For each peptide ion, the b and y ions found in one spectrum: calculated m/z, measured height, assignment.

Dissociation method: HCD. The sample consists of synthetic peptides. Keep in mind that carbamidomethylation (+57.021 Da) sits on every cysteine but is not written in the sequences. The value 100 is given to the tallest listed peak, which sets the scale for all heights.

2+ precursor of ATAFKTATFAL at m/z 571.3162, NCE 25
132.102 73 y1
173.092 56 b2
203.139 100 y2
244.129 6 b3
350.207 11 y3
391.198 12 b4
396.716 3 b8++
449.755 1 y8++
451.255 5 y4
470.250 31 b9++
485.274 3 y9++
505.769 24 b10++
519.293 6 b5
522.292 1 y5
535.798 2 y10++
620.340 15 b6
623.340 2 y6
691.377 8 b7
751.435 12 y7
792.425 28 b8
898.503 18 y8
939.493 59 b9
969.540 30 y9
1010.531 31 b10
1070.588 1 y10

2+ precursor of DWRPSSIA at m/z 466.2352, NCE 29
203.139 9 y2
302.114 4 b2
321.653 1 b5++
365.169 3 b6++
421.711 3 b7++
458.215 11 b3
474.256 3 y5
630.357 12 y6
642.299 6 b5
729.331 100 b6
842.416 26 b7

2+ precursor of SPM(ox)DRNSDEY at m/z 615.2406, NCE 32
182.081 100 y1
185.092 22 b2
311.124 7 y2
359.153 10 b6++
402.669 10 b7++
460.182 75 b8++
524.704 49 b9++
571.725 73 y9++
603.255 10 b5
717.298 23 b6
783.327 22 y6
804.331 16 b7
898.354 51 y7
919.357 72 b8
1045.389 45 y8
1048.400 52 b9

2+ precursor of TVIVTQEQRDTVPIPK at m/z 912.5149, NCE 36
147.113 15 y1
201.123 27 b2
244.166 100 y2
314.207 17 b3
357.250 1 y3
413.276 3 b4
454.302 8 y4
514.324 1 b5
585.809 2 b10++
636.333 3 b11++
771.425 1 b7
925.547 1 y8
1055.584 2 b9
1170.611 9 b10
1182.648 2 y10
1271.659 9 b11
1310.706 2 y11
1370.727 15 b12
1411.754 5 y12
1467.780 1 b13
1510.822 3 y13
1580.864 11 b14
1623.906 1 y14

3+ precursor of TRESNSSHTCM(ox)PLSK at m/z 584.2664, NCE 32
147.113 47 y1
234.145 62 y2
444.282 27 y4
450.202 38 b8++
495.231 20 y8++
500.726 28 b9++
580.741 62 b10++
654.259 100 b11++
759.327 17 b13++
762.338 60 b7
852.395 31 y7

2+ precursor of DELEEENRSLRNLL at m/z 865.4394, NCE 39
132.102 4 y1
245.077 100 b2
245.186 4 y2
358.161 19 b3
436.277 3 y7++
487.203 5 b4
493.299 15 y8++
515.330 8 y4
557.820 7 y9++
616.246 3 b5
622.341 10 y10++
628.414 6 y5
686.329 10 b11++
686.863 10 y11++
715.446 15 y6
743.405 11 y12++
799.892 3 b13++
807.926 16 y13++
1015.433 3 b8
1102.465 1 b9
1215.549 2 b10
1243.675 5 y10
1372.718 1 y11

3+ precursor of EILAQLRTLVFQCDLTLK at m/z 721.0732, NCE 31
147.113 16 y1
243.134 47 b2
260.197 17 y2
356.218 6 b3
361.245 18 y3
375.197 5 y6++
427.255 2 b4
439.226 2 y7++
474.329 18 y4
512.760 13 y8++
589.356 11 y5
747.411 11 y12++
749.386 52 y6
803.953 28 y13++
867.982 47 y14++
877.445 28 y7
903.501 82 y15++
925.547 6 b8
960.043 100 y16++
1024.513 52 y8
1038.631 10 b9
1123.582 16 y9
1137.699 10 b10

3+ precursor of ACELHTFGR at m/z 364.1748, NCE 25
175.119 4 y1
190.108 1 y3++
232.075 15 b2
232.140 10 y2
240.632 2 y4++
306.134 2 b5++
309.161 52 y5++
356.658 1 b6++
361.118 4 b3
365.703 21 y6++
379.209 28 y3
430.225 25 y7++
474.202 1 b4
480.257 74 y4
510.240 100 y8++
611.261 1 b5
617.315 41 y5
730.399 17 y6
859.442 2 y7

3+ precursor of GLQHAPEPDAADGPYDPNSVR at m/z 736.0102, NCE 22
175.119 10 y1
274.187 5 y2
286.661 8 y5++
299.171 2 b3
361.219 5 y3
415.711 3 b8++
436.230 3 b4
473.225 12 b9++
474.233 100 y8++
502.743 71 y9++
507.267 22 b5
508.743 62 b10++
544.262 61 b11++
560.257 26 y10++
572.315 83 y5
595.775 16 y11++
601.775 37 b12++
604.320 2 b6
630.286 46 b13++
631.294 16 y12++
678.813 5 b14++
687.342 36 y6
733.363 47 b7
737.334 41 y14++
760.344 10 b15++
817.858 18 b16++
850.382 20 y16++
850.405 20 y7
945.442 9 b9
947.458 55 y8
1004.480 45 y9
1016.480 17 b10
1087.517 18 b11
1119.506 33 y10
1190.544 8 y11
1202.544 28 b12
1259.565 31 b13
1261.581 7 y12

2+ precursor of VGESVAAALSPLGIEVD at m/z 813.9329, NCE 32
134.045 78 y1
233.113 100 y2
286.140 26 b3
362.156 21 y3
373.172 21 b4
472.240 10 b5
543.277 18 b6
614.314 27 b7
685.352 40 b8
742.398 50 y7
798.436 39 b9
829.430 41 y8
885.468 42 b10
982.520 8 b11
1095.604 9 b12
1152.626 63 b13
1394.753 8 b15